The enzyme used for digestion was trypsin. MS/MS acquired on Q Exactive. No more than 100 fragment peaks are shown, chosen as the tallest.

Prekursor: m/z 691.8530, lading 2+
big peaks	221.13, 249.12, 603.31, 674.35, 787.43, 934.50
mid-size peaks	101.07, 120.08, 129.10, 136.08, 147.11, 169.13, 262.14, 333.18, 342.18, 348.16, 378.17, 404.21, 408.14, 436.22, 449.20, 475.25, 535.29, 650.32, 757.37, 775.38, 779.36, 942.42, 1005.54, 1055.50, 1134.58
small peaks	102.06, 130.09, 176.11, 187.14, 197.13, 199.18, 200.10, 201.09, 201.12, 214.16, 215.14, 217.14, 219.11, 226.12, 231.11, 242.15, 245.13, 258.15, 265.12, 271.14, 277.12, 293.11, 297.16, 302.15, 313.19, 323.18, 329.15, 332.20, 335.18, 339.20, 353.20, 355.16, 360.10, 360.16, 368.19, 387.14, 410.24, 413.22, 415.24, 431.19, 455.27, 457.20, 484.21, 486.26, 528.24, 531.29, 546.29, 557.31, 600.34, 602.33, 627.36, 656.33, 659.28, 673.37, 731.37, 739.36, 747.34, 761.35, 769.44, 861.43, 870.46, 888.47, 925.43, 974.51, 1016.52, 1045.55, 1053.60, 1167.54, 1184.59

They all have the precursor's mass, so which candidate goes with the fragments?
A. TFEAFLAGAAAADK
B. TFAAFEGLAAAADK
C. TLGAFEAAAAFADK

Choose A, TFEAFLAGAAAADK. b and y ion matches: 15 for A, 8 for B and 4 for C.

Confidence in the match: 99%
Matched peaks: Imm-E (102.06); Imm-F (120.08); y(1)-H2O (129.10); y(1)-NH3 (130.09); y(1) (147.11); internal-AGA (200.10); internal-EA (201.09); internal-AF (219.11); a(2) (221.13); b(2)-H2O (231.11); internal-LAG (242.15); b(2) (249.12); y(2) (262.14); internal-AGAA (271.14); internal-FE (277.12); internal-LAGA (313.19); internal-AAAD (329.15); internal-AFL (332.20); y(3) (333.18); internal-FEA (348.16); b(3)-H2O (360.16); b(3) (378.17); y(4) (404.21); b(4)-H2O (431.19); b(4) (449.20); y(5) (475.25); y(6) (546.29); y(7) (603.31); y(8)-H2O (656.33); y(8) (674.35); y(9) (787.43); y(10) (934.50); y(11) (1005.54); y(12) (1134.58)
Likely also present: LDKESTTIQIYEDVTGMK, 3+, precursor 691.02. Ions: y(3) (335.18); y(4) (436.22); b(4) (486.26); y(5) (535.29); y(6) (650.32); b(7) (775.38); y(7) (779.36); b(8) (888.47); y(8) (942.42); b(9) (1016.52); y(9) (1055.50)